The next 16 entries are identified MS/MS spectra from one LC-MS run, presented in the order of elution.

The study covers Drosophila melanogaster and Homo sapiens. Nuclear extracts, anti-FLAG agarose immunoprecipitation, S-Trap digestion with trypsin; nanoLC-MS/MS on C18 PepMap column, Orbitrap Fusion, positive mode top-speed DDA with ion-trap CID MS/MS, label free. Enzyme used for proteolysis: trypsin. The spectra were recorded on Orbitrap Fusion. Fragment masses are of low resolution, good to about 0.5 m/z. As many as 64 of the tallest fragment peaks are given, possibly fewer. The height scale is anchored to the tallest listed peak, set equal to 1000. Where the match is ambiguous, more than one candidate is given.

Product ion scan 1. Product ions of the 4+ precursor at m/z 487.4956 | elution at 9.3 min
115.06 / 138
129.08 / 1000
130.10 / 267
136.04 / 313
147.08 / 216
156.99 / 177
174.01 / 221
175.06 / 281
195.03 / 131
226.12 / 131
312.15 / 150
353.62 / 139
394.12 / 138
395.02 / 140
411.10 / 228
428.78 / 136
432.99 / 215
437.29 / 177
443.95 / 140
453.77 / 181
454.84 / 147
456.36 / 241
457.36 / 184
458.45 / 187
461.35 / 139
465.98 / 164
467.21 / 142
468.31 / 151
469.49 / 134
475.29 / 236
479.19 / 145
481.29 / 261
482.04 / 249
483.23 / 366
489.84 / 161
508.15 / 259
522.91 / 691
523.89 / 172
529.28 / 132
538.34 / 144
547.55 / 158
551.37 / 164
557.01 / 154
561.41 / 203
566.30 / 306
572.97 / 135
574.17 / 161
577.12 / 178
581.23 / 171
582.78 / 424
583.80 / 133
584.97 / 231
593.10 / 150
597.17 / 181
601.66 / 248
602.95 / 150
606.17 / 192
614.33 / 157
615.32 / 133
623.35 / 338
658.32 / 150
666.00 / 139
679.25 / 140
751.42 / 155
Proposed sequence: NSPM(+15.99)QQNSPSRPVPVHR - secure
Mods: oxidation on M4; Backbone bonds with an ion: 10 of 16; Order taken from the database: N1-S2, P3-M4, P9-V13
Ion assignments:
175.06: y1
312.15: y2
411.10: y3
508.15: y4
522.91: y9²⁺
566.30: y10²⁺
623.35: y11²⁺
751.42: y13²⁺
582.78: y15³⁺
574.17: b5
174.01: a2
483.23: prec-H2O⁴⁺

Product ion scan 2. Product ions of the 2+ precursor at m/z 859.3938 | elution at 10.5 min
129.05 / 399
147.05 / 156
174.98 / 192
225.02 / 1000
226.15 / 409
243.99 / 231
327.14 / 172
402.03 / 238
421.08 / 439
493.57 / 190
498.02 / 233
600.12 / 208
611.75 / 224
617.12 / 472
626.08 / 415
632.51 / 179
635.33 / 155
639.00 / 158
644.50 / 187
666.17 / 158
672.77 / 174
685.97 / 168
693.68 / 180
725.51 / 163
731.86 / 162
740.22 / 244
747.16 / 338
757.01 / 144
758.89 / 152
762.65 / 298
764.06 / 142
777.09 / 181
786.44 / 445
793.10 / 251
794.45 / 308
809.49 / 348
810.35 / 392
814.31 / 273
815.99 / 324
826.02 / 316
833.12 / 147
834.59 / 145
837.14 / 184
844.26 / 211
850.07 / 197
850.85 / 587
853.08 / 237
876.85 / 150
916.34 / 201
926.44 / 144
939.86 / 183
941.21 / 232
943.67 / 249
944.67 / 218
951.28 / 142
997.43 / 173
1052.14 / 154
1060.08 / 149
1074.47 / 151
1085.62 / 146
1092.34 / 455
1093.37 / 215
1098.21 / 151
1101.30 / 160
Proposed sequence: SHTGDKPFAC(+57.02)PVC(+57.02)NK - secure
Mods: carbamidomethylation on C10 and carbamidomethylation on C13; Backbone bonds with an ion: 8 of 14; Order taken from the database: T3-D5, P7-A9, P11-V12, C13-N14
Ion assignments:
147.05: y1
421.08: y3
617.12: y5
777.09: y6
1092.34: y9
747.16: y13²⁺
815.99: y14²⁺
225.02: b2
498.02: b5
626.08: b6
941.21: b9
1101.30: b10
786.44: b14²⁺
129.05: y1-H2O
243.99: y2-NH3
1093.37: y9+i

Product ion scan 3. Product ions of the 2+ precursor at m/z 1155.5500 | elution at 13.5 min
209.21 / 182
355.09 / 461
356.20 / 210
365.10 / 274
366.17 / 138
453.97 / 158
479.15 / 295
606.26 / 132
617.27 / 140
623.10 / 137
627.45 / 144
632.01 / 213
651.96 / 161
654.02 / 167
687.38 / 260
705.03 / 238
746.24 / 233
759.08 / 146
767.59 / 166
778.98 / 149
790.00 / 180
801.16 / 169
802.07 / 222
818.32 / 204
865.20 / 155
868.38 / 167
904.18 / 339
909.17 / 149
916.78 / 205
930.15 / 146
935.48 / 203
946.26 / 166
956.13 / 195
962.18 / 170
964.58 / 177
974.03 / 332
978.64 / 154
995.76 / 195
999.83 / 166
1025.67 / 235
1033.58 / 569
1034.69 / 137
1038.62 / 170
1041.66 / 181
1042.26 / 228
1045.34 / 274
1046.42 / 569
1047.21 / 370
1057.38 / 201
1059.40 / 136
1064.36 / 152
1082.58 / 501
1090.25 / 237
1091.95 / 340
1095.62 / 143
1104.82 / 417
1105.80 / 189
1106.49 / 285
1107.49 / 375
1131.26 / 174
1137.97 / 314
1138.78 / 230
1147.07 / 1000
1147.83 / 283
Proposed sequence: LNHNHSDIC(+57.02)INWSGGLHHAK - probable
Mods: carbamidomethylation on C9; Backbone bonds with an ion: 6 of 19; Order taken from the database: L1-H3, H5-D7, I8-I10, N11-H17, H18-A19
Ion assignments:
355.09: y3
1106.49: y10
365.10: b3
479.15: b4
818.32: b7
1082.58: b19²⁺
801.16: b7-NH3

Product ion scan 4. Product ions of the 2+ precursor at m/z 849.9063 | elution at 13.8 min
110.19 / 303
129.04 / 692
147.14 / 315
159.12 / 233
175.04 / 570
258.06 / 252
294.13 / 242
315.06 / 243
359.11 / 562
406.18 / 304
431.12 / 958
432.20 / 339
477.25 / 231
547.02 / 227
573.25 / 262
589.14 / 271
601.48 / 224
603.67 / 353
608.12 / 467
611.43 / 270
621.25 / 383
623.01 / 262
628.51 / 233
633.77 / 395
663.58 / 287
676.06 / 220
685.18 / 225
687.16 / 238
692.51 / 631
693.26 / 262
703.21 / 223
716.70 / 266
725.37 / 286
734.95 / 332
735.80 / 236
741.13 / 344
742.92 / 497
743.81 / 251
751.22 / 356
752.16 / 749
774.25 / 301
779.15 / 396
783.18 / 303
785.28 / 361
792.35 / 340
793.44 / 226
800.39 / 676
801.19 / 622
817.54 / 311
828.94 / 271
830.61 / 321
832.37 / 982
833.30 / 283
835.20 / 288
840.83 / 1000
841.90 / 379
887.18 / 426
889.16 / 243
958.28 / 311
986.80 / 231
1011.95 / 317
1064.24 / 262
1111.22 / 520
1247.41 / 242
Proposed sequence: VNTHC(+57.02)EALYHDIAR - secure
Mods: carbamidomethylation on C5; Backbone bonds with an ion: 9 of 13; Order taken from the database: N2-T3, C5-E6, H10-D11, I12-A13
Ion assignments:
175.04: y1
359.11: y3
611.43: y5
774.25: y6
887.18: y7
958.28: y8
1247.41: y10
800.39: y13²⁺
315.06: b3
741.13: b6
840.83: prec-H2O²⁺
110.19: H immonium

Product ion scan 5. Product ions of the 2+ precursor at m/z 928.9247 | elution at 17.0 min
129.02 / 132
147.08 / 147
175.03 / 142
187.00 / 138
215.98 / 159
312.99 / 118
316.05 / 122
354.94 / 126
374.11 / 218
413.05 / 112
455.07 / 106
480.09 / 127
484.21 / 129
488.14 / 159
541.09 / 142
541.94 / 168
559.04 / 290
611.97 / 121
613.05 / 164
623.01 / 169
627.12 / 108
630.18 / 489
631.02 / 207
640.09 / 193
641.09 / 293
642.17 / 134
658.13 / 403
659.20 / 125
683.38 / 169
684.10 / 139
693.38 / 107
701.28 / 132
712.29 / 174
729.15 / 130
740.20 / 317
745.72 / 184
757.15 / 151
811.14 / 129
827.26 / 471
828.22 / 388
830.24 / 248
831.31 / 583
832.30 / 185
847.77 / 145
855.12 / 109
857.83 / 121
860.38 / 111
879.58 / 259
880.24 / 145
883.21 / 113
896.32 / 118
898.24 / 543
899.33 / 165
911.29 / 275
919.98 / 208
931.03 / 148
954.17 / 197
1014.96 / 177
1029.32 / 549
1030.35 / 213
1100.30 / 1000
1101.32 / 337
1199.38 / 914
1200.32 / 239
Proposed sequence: ADEENVVAMASGGHDGAVK - secure
Mods: none; Backbone bonds with an ion: 11 of 18; Order taken from the database: A1-D2, E4-N5, G12-D15, G16-V18
Ion assignments:
147.08: y1
374.11: y4
740.20: y8
827.26: y9
898.24: y10
1029.32: y11
1100.30: y12
1199.38: y13
187.00: b2
316.05: b3
559.04: b5
658.13: b6
757.15: b7
129.02: y1-H2O
880.24: y10-H2O
541.09: b5-H2O
541.94: b5-NH3
640.09: b6-H2O
641.09: b6-NH3
811.14: b8-NH3
630.18: a6
729.15: a7
919.98: prec-H2O²⁺
642.17: b6-NH3+i
659.20: b6+i
899.33: y10+i
1101.32: y12+i
1200.32: y13+i

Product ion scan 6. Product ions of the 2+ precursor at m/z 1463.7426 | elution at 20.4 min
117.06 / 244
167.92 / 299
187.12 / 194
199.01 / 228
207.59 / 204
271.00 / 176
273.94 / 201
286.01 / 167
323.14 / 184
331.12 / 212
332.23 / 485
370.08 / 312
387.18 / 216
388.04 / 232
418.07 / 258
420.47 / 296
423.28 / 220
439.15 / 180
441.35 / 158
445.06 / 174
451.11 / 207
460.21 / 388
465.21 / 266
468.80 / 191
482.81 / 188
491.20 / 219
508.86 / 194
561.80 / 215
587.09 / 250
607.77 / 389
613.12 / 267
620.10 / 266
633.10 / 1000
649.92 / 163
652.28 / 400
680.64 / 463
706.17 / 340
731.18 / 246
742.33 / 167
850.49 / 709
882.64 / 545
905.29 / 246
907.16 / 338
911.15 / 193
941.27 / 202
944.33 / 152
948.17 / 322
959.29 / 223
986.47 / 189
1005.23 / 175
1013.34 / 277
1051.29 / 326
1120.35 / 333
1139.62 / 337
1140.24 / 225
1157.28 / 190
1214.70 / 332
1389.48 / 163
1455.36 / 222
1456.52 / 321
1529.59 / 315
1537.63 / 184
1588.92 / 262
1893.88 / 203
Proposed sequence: LTATITSGQINTHAQHIAQFC(+57.02)SQSLAK - probable
Mods: carbamidomethylation on C21; Backbone bonds with an ion: 10 of 26; Order taken from the database: L1-A3, I5-S7, G8-I10, N11-H13, A14-Q15, H16-I17, A18-C21, S22-Q23, L25-K27
Ion assignments:
331.12: y3
418.07: y4
633.10: y6
1139.62: y10
1588.92: y14
1120.35: y20²⁺
286.01: b3
387.18: b4
986.47: b10
1537.63: b15
187.12: a2

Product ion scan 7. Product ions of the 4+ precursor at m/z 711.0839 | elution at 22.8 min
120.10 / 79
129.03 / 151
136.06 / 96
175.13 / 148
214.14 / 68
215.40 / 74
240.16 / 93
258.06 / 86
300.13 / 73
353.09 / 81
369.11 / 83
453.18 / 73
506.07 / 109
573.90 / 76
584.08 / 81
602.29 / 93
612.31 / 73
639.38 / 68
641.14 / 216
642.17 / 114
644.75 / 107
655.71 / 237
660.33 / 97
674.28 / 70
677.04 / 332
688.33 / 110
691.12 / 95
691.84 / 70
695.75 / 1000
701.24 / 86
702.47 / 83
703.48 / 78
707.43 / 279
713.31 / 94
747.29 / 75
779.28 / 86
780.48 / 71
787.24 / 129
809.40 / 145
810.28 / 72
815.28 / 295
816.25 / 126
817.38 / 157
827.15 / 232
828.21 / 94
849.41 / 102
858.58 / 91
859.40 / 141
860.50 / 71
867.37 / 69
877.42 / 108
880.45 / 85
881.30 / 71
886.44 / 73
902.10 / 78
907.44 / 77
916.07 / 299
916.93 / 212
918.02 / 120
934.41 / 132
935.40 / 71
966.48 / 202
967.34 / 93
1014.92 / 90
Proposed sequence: KVEVMTVSSNYHLEVNPSDAGMYDR - probable
Mods: none; Backbone bonds with an ion: 9 of 24; Order taken from the database: K1-V7, S8-L13, V15-N16, P17-S18, D19-A20, Y23-D24
Ion assignments:
175.13: y1
453.18: y3
584.08: y4
641.14: y5
827.15: y7
506.07: y9²⁺
677.04: y12²⁺
787.24: b7
809.40: b14²⁺
916.07: b16²⁺
688.33: b6 or b12²⁺
136.06: Y immonium
642.17: y5+i
828.21: y7+i

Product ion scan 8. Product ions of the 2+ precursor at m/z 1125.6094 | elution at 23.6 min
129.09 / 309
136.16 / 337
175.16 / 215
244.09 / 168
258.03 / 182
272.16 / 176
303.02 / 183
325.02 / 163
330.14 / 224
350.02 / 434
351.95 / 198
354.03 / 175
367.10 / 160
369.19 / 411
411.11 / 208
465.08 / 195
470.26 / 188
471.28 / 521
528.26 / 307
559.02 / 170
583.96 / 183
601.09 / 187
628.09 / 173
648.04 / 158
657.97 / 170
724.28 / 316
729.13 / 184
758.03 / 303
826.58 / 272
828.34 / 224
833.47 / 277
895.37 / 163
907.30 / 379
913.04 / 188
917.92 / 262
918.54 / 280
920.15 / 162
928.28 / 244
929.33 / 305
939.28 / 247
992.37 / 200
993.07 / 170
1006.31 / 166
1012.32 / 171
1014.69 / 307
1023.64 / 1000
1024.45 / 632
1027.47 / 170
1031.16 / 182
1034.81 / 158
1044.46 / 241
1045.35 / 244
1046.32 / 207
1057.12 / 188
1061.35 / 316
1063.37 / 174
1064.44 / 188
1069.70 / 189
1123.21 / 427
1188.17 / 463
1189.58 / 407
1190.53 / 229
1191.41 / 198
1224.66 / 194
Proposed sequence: LSAVAAAGGQLSTPSSTTAPLPPR - probable
Mods: none; Backbone bonds with an ion: 4 of 23; Order taken from the database: L1-A7, G8-T13, P14-L21
Ion assignments:
175.16: y1
369.19: y3
1123.21: y11
583.96: b7
351.95: y3-NH3
465.08: y4-NH3
244.09: a3
272.16: y2 or b3
939.28: y9 or b11
1224.66: y12 or b14

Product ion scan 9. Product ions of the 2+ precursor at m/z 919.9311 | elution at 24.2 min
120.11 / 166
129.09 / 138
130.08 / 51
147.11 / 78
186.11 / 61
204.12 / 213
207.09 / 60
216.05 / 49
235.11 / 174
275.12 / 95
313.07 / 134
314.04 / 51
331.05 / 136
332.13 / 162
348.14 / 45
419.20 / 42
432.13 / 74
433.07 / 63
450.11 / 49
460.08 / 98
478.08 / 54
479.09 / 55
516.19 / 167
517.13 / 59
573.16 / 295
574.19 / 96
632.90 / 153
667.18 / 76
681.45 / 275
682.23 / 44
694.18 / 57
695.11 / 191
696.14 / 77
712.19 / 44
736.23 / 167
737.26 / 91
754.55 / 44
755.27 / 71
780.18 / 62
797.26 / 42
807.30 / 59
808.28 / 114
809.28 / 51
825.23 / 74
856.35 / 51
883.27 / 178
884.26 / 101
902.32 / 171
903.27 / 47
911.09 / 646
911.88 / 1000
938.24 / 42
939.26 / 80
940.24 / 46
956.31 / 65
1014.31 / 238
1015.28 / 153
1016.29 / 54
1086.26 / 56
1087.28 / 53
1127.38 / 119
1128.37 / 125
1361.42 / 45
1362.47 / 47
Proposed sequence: QSDFPHLMFYGPSGAGK - secure
Mods: none; Backbone bonds with an ion: 15 of 16; Order taken from the database: Q1-S2
Ion assignments:
147.11: y1
204.12: y2
275.12: y3
332.13: y4
419.20: y5
516.19: y6
573.16: y7
736.23: y8
883.27: y9
1014.31: y10
1127.38: y11
632.90: y12²⁺
1361.42: y13
681.45: y13²⁺
216.05: b2
331.05: b3
478.08: b4
712.19: b6
825.23: b7
956.31: b8
313.07: b3-H2O
460.08: b4-H2O
694.18: b6-H2O
695.11: b6-NH3
807.30: b7-H2O
808.28: b7-NH3
938.24: b8-H2O
939.26: b8-NH3
1086.26: b9-NH3
450.11: a4
797.26: a7
911.09: prec-H2O²⁺
911.88: prec-NH3²⁺
120.11: F immonium
517.13: y6+i
574.19: y7+i
696.14: b6-NH3+i
737.26: y8+i
809.28: b7-NH3+i
884.26: y9+i
940.24: b8-NH3+i
1015.28: y10+i
1362.47: y13+i

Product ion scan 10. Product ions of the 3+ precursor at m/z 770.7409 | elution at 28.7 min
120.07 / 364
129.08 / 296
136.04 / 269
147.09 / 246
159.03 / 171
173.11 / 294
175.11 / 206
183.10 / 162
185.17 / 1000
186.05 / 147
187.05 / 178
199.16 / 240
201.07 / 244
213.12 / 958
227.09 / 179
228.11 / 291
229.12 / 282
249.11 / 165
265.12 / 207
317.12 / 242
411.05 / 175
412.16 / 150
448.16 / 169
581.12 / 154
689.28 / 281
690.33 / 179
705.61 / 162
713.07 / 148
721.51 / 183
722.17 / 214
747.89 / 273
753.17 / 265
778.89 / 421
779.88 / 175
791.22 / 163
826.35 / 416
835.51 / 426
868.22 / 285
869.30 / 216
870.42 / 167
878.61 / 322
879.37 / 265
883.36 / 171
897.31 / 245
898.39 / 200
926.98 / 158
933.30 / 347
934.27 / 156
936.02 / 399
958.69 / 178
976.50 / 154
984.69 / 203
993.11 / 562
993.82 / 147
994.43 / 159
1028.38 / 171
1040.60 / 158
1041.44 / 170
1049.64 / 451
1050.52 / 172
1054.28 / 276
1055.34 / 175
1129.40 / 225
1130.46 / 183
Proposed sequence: VLLNNSLNNAQTMAHQLMGLK - secure
Mods: none; Backbone bonds with an ion: 15 of 20; Order taken from the database: V1-L2, N9-Q11, Q16-L17, G19-L20
Ion assignments:
147.09: y1
317.12: y3
159.03: y3²⁺
448.16: y4
689.28: y6
826.35: y7
897.31: y8
1028.38: y9
1129.40: y10
778.89: y14²⁺
835.51: y15²⁺
878.61: y16²⁺
936.02: y17²⁺
993.11: y18²⁺
1049.64: y19²⁺
213.12: b2
868.22: b8
129.08: y1-H2O
185.17: a2
1130.46: y10+i

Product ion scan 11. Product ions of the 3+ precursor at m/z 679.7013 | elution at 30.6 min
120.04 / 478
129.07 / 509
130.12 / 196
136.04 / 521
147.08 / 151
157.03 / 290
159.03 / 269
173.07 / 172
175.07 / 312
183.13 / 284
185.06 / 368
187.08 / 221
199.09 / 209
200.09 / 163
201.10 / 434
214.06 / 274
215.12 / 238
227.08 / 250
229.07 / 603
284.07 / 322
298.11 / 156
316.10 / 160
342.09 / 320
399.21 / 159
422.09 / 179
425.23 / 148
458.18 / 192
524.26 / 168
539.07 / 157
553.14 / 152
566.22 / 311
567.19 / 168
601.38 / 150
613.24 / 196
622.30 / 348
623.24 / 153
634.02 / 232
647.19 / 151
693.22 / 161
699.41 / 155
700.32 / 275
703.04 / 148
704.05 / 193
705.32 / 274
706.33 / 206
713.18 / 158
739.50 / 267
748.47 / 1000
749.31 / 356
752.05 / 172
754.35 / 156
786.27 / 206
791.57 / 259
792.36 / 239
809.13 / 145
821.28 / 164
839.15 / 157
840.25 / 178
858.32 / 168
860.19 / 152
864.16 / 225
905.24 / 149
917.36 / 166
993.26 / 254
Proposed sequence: VEIISPPLEDDLGYVLHK - probable
Mods: none; Backbone bonds with an ion: 7 of 17; Order taken from the database: V1-E2, I4-S5, P7-V15
Ion assignments:
147.08: y1
284.07: y2
199.09: y3²⁺
700.32: y12²⁺
748.47: y13²⁺
566.22: y15³⁺
905.24: y16²⁺
229.07: b2
342.09: b3
129.07: y1-H2O
524.26: b5-H2O
201.10: a2
136.04: Y immonium

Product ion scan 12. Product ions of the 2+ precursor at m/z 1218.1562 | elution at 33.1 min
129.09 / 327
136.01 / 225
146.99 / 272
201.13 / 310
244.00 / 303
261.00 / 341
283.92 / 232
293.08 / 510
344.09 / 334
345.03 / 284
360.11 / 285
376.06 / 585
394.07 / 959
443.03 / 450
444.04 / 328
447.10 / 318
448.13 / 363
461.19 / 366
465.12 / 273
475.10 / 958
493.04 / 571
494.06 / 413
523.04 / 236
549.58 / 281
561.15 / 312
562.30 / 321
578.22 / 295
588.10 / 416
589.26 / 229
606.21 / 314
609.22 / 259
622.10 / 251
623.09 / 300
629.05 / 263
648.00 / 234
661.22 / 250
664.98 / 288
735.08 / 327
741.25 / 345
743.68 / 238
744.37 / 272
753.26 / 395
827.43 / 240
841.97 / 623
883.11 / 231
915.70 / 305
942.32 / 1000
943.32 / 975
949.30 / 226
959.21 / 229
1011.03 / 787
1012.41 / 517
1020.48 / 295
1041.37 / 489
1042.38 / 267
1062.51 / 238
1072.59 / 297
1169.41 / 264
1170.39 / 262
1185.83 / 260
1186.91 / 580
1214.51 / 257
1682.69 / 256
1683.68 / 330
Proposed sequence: YETVIM(+15.99)PVFGIQVPFHISTIK - secure
Mods: oxidation on M6; Backbone bonds with an ion: 12 of 20; Order taken from the database: Y1-E2, P7-V8, F9-I11, P14-H16, S18-I20
Ion assignments:
146.99: y1
448.13: y4
561.15: y5
942.32: y8
1041.37: y9
1169.41: y10
744.37: y13²⁺
1682.69: y15
841.97: y15²⁺
915.70: y16²⁺
293.08: b2
394.07: b3
493.04: b4
606.21: b5
753.26: b6
949.30: b8
129.09: y1-H2O
827.43: y7-H2O
661.22: y12-H2O²⁺
376.06: b3-H2O
475.10: b4-H2O
588.10: b5-H2O
465.12: a4
578.22: a5
735.08: b6-H2O or y13-H2O²⁺
1042.38: y9+i
1683.68: y15+i

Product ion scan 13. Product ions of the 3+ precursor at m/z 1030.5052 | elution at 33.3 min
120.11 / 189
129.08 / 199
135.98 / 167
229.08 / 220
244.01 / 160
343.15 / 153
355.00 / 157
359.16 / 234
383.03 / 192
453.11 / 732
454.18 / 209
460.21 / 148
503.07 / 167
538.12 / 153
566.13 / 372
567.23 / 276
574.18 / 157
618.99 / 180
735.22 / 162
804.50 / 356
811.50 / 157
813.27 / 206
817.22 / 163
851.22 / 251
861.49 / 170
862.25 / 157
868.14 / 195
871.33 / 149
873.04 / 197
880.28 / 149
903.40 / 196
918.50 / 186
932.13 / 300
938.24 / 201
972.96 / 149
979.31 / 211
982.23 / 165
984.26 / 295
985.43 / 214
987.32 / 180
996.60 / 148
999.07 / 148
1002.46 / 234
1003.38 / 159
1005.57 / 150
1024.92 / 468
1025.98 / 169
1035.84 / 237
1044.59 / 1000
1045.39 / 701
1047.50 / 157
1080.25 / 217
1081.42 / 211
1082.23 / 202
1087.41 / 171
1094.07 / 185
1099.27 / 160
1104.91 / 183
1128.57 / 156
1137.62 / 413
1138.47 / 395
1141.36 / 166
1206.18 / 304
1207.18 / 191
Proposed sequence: (-17.03)-QLLDLIHSVPHMTHEQFTQMFNANVR - secure
Mods: cyclisation to pyroglutamate on the N-terminus; Backbone bonds with an ion: 11 of 25; Order taken from the database: Q1-D4, P10-T13, H14-Q16, M20-R26
Ion assignments:
851.22: y7
979.31: y8
1080.25: y9
811.50: y13²⁺
1044.59: y17²⁺
1094.07: y18²⁺
1137.62: y19²⁺
1206.18: y20²⁺
804.50: y20³⁺
453.11: b4
566.13: b5
903.40: b8
1002.46: b9
735.22: b13²⁺
932.13: b16²⁺
1005.57: b17²⁺
1128.57: y19-H2O²⁺
538.12: a5
454.18: b4+i
1003.38: b9+i

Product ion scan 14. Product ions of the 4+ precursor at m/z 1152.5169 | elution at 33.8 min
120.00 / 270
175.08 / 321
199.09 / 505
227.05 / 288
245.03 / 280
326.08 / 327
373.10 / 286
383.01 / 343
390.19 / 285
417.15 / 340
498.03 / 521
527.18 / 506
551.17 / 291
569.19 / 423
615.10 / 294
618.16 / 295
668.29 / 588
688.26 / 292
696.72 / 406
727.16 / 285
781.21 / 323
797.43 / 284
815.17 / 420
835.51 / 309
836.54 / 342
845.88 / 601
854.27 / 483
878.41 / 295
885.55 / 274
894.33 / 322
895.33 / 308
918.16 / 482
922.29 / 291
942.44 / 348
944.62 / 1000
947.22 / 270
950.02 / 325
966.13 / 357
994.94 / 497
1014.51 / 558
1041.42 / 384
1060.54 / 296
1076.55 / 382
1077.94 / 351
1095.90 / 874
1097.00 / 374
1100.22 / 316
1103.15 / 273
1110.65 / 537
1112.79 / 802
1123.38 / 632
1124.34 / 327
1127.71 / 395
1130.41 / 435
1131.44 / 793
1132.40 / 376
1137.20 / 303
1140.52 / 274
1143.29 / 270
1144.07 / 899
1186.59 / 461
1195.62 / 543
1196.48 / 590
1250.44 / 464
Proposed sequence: LIPLDGDAVFC(+57.02)C(+57.02)GLSSQVDAVQAYEQTSEAC(+57.02)QQFYEHSQR - probable
Mods: carbamidomethylation on C11, carbamidomethylation on C12 and carbamidomethylation on C31; Backbone bonds with an ion: 8 of 39; Order taken from the database: P3-V9, C11-D19, A20-T27, S28-E36, S38-Q39
Ion assignments:
175.08: y1
390.19: y3
527.18: y4
835.51: y13²⁺
854.27: y21³⁺
227.05: b2
894.33: b9
1041.42: b10
373.10: y3-NH3
199.09: a2
120.00: F immonium

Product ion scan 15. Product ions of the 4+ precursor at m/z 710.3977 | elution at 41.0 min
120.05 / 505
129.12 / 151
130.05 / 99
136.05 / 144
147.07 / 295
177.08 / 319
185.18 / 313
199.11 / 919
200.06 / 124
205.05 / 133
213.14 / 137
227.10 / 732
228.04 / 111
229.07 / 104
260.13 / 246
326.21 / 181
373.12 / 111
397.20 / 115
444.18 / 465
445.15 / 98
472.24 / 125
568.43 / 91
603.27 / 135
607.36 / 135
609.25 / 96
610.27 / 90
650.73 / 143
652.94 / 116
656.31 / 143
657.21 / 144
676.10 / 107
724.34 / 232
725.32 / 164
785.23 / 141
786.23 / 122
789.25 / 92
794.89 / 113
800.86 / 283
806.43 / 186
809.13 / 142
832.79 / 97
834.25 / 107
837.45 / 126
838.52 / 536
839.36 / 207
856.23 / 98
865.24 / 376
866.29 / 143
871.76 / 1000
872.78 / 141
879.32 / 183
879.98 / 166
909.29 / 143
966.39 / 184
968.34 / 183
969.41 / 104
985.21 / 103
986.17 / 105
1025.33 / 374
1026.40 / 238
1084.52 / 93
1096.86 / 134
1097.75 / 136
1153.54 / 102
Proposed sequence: ILVLDEADKLLSLDFQGMLDHVILK - secure
Mods: none; Backbone bonds with an ion: 13 of 24; Order taken from the database: L4-L10, L11-S12, L13-F15, G17-M18
Ion assignments:
147.07: y1
260.13: y2
373.12: y3
472.24: y4
609.25: y5
724.34: y6
837.45: y7
1025.33: y9
1153.54: y10
865.24: y15²⁺
838.52: y22³⁺
871.76: y23³⁺
227.10: b2
326.21: b3
656.31: b12²⁺
199.11: a2
120.05: F immonium
1026.40: y9+i

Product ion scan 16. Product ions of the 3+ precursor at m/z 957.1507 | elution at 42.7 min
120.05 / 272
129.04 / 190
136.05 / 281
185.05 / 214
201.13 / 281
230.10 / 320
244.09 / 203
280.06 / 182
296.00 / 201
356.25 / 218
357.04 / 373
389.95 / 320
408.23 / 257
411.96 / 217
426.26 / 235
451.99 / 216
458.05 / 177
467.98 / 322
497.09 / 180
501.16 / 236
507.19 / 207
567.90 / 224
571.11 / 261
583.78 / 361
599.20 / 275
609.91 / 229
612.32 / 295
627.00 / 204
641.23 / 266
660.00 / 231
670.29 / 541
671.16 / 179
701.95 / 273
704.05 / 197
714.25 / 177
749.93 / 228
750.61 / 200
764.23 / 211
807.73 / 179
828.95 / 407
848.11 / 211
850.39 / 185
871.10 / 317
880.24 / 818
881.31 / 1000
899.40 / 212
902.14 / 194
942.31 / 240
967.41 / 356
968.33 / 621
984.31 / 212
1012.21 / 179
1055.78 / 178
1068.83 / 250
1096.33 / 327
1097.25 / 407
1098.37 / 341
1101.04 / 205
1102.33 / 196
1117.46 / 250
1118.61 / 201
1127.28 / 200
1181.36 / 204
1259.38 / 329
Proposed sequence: GGSDLAQELILSLQNAYESPLAFNYR - probable
Mods: none; Backbone bonds with an ion: 11 of 25; Order taken from the database: G1-A6, Q7-L9, S12-A16, P20-L21, N24-R26
Ion assignments:
451.99: y3
599.20: y4
670.29: y5
880.24: y7
967.41: y8
1096.33: y9
1259.38: y10
501.16: b6
871.10: b9
984.31: b10
1097.25: b11
411.96: b5-H2O
120.05: F immonium
136.05: Y immonium
671.16: y5+i
1098.37: b11+i